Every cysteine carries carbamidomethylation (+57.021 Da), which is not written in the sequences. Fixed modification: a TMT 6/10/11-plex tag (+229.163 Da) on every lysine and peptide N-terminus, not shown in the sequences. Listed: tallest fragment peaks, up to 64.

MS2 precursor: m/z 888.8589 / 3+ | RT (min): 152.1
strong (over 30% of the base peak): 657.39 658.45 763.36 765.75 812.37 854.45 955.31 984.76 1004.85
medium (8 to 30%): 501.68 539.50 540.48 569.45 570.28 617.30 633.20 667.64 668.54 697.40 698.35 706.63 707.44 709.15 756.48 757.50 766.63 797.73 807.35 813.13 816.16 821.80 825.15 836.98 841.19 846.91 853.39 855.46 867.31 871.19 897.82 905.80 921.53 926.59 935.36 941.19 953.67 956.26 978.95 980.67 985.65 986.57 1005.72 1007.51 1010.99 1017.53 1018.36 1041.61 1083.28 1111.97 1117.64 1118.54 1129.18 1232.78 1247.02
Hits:
1. AVPAVLGSAGLVFLVGEVVPAAVSGR | probable
Monoisotopic mass: 2663.5577 Da
Error: -1.1 ppm
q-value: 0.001
Species: Homo sapiens
Precursor neutral mass: 2663.555 Da
Labelled peaks: 657.39: y7, 756.48: y8 +V, 984.76: y10 +EV, 1041.61: y11 +G, 807.35: y16^2+, 871.19: y18^2+ +AG, 706.63: b13^2+, 763.36: b14^2+ +L, 812.37: b15^2+ +V, 841.19: b16^2+ +G, 955.31: b18^2+ +EV, 1004.85: b19^2+ +V, 905.80: b17^2+ or y19-H2O^2+, 985.65: y10 isotope

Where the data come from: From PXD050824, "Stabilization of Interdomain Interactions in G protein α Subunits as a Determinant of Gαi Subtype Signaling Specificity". Organism of origin: Homo sapiens. Cleaved with trypsin. Acquired on Orbitrap Fusion with CID. MS2 resolution: low (0.5 m/z tolerance).